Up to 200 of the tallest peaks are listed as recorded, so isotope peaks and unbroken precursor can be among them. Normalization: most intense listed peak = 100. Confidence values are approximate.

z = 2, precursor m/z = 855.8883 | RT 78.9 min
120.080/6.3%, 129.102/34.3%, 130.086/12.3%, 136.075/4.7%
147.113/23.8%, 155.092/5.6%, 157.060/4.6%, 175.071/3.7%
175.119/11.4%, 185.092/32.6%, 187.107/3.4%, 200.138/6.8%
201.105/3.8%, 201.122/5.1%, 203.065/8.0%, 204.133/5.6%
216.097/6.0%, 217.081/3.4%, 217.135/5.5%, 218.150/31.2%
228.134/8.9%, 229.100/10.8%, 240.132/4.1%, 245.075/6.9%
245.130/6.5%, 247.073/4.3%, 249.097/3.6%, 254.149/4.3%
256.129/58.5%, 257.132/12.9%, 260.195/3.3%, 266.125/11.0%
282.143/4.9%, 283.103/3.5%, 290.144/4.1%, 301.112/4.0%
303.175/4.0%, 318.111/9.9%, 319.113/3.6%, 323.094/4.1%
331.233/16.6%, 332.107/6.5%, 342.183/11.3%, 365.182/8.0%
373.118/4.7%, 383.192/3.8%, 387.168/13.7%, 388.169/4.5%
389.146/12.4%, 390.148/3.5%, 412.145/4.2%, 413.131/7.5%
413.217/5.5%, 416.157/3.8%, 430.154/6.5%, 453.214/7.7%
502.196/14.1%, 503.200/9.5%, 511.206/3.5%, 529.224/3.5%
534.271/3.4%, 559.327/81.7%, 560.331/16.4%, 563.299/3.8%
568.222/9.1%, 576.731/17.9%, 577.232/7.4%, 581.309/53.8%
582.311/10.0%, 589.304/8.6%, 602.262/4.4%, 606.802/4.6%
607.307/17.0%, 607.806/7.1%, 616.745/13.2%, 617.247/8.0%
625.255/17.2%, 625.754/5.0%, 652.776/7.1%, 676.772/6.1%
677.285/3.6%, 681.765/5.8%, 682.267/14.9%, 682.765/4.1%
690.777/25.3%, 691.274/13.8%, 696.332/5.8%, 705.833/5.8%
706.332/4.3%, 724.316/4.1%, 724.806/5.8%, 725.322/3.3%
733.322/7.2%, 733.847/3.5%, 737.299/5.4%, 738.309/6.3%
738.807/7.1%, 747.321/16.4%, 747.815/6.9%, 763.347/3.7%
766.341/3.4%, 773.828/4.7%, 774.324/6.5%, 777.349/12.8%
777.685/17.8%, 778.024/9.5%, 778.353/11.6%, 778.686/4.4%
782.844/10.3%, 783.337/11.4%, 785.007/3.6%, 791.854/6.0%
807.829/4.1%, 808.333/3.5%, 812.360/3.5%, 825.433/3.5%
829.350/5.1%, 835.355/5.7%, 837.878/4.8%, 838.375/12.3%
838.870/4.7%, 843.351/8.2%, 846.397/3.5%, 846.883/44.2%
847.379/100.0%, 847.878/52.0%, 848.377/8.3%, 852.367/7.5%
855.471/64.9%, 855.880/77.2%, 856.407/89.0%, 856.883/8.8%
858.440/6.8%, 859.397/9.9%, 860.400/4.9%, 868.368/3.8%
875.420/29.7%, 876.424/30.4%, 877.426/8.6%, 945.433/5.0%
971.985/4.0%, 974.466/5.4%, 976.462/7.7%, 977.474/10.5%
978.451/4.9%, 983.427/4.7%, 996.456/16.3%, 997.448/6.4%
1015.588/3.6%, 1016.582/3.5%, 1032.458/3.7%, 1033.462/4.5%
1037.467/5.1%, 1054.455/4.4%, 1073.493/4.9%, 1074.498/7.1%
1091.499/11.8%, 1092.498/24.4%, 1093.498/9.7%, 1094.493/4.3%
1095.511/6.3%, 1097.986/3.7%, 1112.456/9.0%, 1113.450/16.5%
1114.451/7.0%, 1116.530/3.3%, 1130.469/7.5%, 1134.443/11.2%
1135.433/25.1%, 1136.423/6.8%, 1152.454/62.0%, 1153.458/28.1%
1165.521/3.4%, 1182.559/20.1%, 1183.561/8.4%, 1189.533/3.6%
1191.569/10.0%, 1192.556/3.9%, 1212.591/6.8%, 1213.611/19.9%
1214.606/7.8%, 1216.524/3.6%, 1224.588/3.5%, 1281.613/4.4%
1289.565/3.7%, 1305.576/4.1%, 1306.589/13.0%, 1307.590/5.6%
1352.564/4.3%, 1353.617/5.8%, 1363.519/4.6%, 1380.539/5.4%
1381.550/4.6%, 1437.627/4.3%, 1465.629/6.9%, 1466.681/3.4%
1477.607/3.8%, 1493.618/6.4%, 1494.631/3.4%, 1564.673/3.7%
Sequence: QGDEVSVHYDPMIAK + a sodium ion in place of a proton (+21.982 Da) (site open) (90%)
Marked peaks: 129.102 y1-H2O | 130.086 y1-NH3 | 136.075 Imm-Y | 147.113 y1 | 187.107 VS internal | 200.138 y2-H2O | 201.105 PM-CO internal | 201.122 y2-NH3 | 217.081 DE-CO internal | 217.135 MI-CO internal | 218.150 y2 | 229.100 PM internal | 245.075 DE internal | 245.130 MI internal | 283.103 b3-H2O | 301.112 b3 | 331.233 y3 | 342.183 PMI internal | 412.145 b4-H2O | 413.131 b4-NH3 | 430.154 b4 | 511.206 b5-H2O | 529.224 b5 | 559.327 y5 | 560.331 y5 isotope | 568.222 b10-NH3++ | 576.731 b10++ | 577.232 b10++ isotope | 616.745 b11-NH3++ | 617.247 b11-NH3++ isotope | 625.255 b11++ | 625.754 b11++ isotope | 681.765 b12-H2O++ | 682.267 b12-NH3++ | 682.765 b12-NH3++ isotope | 690.777 b12++ | 691.274 b12++ isotope | 696.332 y6 | 705.833 y12++ | 706.332 y12++ isotope | 738.309 b13-H2O++ | 738.807 b13-NH3++ | 747.321 b13++ | 763.347 y13++ | 773.828 b14-H2O++ | 774.324 b14-NH3++ | 782.844 b14++ | 783.337 y14-NH3++ | 791.854 y14++ | 835.355 b8-NH3 | 846.883 precursor-H2O++ | 847.379 precursor-NH3++ | 847.878 precursor-NH3++ isotope | 848.377 precursor-NH3++ 2nd isotope | 859.397 y7 | 860.400 y7 isotope | 978.451 y8-H2O | 996.456 y8 | 1095.511 y9 | 1134.443 b10-H2O | 1135.433 b10-NH3 | 1152.454 b10 | 1153.458 b10 isotope | 1165.521 y10-NH3 | 1182.559 y10 | 1183.561 y10 isotope | 1281.613 y11 | 1363.519 b12-NH3 | 1380.539 b12 | 1381.550 b12 isotope | 1465.629 a13 | 1493.618 b13 | 1494.631 b13 isotope | 1564.673 b14

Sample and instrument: The study's record names Homo sapiens and Mus musculus. The proteins had been digested by trypsin. Acquisition was done on Q Exactive.